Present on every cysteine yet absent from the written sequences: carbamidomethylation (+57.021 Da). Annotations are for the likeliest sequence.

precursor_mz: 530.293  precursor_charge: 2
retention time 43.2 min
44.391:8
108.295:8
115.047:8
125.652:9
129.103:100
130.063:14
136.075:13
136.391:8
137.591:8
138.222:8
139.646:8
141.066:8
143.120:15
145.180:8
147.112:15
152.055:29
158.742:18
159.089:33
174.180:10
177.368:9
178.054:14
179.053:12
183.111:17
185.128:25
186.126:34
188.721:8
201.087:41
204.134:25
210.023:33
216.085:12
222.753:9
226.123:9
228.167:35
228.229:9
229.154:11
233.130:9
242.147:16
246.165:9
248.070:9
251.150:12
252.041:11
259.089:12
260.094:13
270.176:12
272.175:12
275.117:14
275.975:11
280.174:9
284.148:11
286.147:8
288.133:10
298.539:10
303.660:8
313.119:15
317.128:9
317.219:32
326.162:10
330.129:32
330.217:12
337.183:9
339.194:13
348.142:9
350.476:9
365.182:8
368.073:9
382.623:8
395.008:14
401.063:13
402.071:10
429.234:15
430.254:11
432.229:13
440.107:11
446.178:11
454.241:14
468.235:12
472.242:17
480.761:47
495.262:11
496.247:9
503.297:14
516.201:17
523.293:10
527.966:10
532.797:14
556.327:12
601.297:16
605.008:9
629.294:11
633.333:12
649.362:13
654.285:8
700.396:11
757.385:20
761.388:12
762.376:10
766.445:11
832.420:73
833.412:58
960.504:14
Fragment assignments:
129.103 y1-H2O
147.112 y1
159.089 imm W
204.134 y2
228.167 b2
317.219 y3
330.129 internal-AEE
472.242 y8-NH3^2
480.761 y8^2
503.297 y4
761.388 y6
832.420 y7
960.504 y8
Proposed peptides:
#1 VKAEEWLGK, probability 99%
Mods: none; Formula: C49H78N12O14; Monoisotopic mass: 1058.5760 Da; Intensity explained: 29%; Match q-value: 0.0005; Protein: Srp40 C-terminal domain-containing protein (CHLRE_01g055400v5, A0A2K3E8B7); Location: 287-295; Neutral mass: 1058.571 Da; Order not shown by the fragments: none

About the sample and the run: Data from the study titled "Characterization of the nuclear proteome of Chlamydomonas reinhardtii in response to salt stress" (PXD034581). Species of origin: Chlamydomonas reinhardtii. Nuclei isolated and nuclear proteins extracted (CelLytic PN kit); DTT reduction, iodoacetamide alkylation, trypsin digestion, C18 STAGE-tip desalting; nanoLC (Acquity, BEH130 C18, 85 min gradient) with CaptiveSpray on a Q-TOF maXis 3G, LC-MS/MS. The sample: strain: CC-503 cw92 mt+; material: cells; extract: nuclear proteins; medium: TAP medium; time: 24 h. For digestion, trypsin was used. The data come from maXis.